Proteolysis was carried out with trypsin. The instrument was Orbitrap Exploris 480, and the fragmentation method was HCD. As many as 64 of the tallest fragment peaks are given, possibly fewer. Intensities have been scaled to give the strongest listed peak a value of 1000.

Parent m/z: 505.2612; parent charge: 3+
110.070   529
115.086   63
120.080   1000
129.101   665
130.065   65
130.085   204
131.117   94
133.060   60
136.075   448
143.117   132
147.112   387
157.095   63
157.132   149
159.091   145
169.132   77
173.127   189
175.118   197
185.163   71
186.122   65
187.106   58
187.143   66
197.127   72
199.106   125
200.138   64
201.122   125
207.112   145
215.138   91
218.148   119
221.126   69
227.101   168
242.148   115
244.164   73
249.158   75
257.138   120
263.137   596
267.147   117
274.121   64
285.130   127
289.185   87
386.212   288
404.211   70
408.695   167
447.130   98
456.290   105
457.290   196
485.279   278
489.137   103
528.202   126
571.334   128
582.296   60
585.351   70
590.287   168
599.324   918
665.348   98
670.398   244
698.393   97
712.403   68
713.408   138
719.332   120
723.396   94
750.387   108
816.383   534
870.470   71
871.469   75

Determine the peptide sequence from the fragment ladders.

The neutral mass calculated from the precursor m/z 505.2612 and charge 3+ is 1512.762 Da.

y series read C-terminus first; origin at water plus a proton (19.018):
y1 147.112: +128.094 = K
y2 218.148: +71.036 = A
y3 289.185: +71.037 = A
y4 404.211: +115.026 = D
y5 590.287: +186.076 = W
y6 719.332: +129.045 = E
y7 816.383: +97.051 = P
Spacing between the final y ion and MH+: 697.39 = a gap, left open

From a start of one proton (1.007), the b ions read from the N-terminal end:
b ion 386.212: +385.205 = a gap, left open
b ion 485.279: +99.067 = V
b ion 599.324: +114.045 = N
b ion 698.393: +99.069 = V

Reading, N- to C-terminus: [385.205]VNVPEWDAAK (unresolved stretches are given as masses).

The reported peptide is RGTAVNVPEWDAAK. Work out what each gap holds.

RGTA weighs 385.207, for the gap of 385.205.
Its calculated mass is 1512.768 Da, and the precursor gives 1512.762.

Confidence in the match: near certain
Peak labels: 599.324 b6; 129.101 y1-H2O; 816.383 y7; 147.112 y1; 386.212 b4; 485.279 b5; 670.398 a7; 130.085 y1-NH3; 590.287 y5; 408.695 y7 2+; 159.091 imm. W; 528.202 internal PEWD; 201.122 y2-NH3; 719.332 y6; 218.148 y2; 698.393 b7; 289.185 y3; 404.211 y4; 200.138 y2-H2O; 582.296 b6-NH3